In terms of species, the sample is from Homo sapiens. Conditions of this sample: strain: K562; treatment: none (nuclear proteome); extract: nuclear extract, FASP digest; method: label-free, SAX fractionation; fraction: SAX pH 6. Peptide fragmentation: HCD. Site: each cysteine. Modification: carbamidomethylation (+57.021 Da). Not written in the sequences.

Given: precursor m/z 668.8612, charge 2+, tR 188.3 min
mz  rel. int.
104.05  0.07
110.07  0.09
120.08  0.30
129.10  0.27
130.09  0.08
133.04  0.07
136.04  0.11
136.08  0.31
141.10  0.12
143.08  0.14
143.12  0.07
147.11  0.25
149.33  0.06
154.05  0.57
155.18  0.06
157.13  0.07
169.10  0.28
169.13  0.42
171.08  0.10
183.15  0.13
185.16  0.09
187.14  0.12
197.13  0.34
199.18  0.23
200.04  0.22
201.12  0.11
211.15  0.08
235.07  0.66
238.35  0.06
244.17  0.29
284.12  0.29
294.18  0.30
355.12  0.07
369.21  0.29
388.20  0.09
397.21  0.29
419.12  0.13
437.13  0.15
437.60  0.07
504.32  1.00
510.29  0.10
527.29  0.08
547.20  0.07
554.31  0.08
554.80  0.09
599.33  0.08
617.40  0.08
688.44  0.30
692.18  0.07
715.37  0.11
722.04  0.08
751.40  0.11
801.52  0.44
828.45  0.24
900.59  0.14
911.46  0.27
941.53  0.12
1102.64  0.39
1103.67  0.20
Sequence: SM(+15.99)SDVLALPIFK [almost certain, 99%]
Molecular formula: C61H101N13O18S
Monoisotopic mass: 1335.7108 Da
Error: -2.2 ppm
Share of listed intensity explained: 40%
Bonds covered: 8 of 11
Matched peaks: {"104.05": "Imm-M", "120.08": "Imm-F", "129.10": "y1-H2O", "130.09": "y1-NH3", "147.11": "y1", "171.08": "b2-CH4SO", "235.07": "b2", "294.18": "y2", "419.12": "b4-H2O", "437.13": "b4", "504.32": "y4", "617.40": "y5", "688.44": "y6", "801.52": "y7", "900.59": "y8", "1102.64": "y10"}